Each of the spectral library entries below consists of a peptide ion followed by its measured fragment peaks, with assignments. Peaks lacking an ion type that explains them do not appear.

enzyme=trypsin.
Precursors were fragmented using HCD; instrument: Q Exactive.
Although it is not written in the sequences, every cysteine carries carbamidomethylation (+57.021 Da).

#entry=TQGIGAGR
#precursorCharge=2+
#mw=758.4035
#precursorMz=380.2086
   Ion m/z      Abund      label
    74.060         56         a1
    84.045         14 imm. Q-NH3
    86.097         74   imm. L/I
   112.087          6 imm. R-NH3
   129.112          6     imm. R
   158.092          7     y1-NH3
   175.118         23         y1
   186.087          6    int GAG
   212.102          7     b2-H2O
   215.115          5     y2-NH3
   230.113         26         b2
   287.134         12         b3
   303.177          5         y3
   343.170          6     y4-NH3
   360.198         43         y4
   473.280         10         y5
   530.304        100         y6
   641.337         13     y7-NH3
Confidence: 0.99

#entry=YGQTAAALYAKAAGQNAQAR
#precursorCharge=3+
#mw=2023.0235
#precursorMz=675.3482
   Ion m/z      Abund      label
   173.091          7     int TA
   175.118         17         y1
   186.087          6     int GQ
   193.096         13         a2
   200.138         13     int AK
   214.117          8    int AAA
   221.091         20         b2
   226.117          7 int TAA-H2O
   244.129          6    int TAA
   256.163         11    int AAL
   315.165         14   int TAAA
   327.202          7   int AAAL
   348.188         10    int ALY
   349.150         20         b3
   374.209          8         y3
   419.226         13   int AALY
   507.773         10      y10²⁺
   543.289         18      y11²⁺
   559.293         13         y5
   624.824         28      y12²⁺
   681.365         24      y13²⁺
   687.345         19         y6
   716.884         23      y14²⁺
   744.367         42         y7
   752.405         36      y15²⁺
   787.920         24      y16²⁺
   815.409         58         y8
   838.443         34      y17²⁺
   869.426          7     y9-NH3
   886.444        100         y9
  1014.540         41        y10
  1085.575         34        y11
  1248.643         36        y12
  1361.722         12        y13
  1362.729         12    y13 M+1
Confidence: 0.99